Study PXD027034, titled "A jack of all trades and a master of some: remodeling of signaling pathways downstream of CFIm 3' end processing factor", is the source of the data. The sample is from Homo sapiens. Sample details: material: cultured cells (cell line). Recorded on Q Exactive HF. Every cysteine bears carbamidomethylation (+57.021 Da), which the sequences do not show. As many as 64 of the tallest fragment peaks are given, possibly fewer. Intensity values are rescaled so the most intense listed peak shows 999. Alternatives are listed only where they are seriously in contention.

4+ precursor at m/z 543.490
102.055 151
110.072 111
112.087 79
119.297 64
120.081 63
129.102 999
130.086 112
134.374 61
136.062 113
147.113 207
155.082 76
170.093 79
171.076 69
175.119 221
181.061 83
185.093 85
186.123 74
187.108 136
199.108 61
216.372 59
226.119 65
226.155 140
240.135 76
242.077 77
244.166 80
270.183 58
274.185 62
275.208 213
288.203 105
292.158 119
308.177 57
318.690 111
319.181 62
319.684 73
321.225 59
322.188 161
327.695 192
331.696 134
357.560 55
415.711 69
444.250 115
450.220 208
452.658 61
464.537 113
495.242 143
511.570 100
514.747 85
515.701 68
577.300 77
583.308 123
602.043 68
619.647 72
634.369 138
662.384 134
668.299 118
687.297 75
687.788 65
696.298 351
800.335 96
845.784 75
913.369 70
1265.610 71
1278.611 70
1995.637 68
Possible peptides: not identified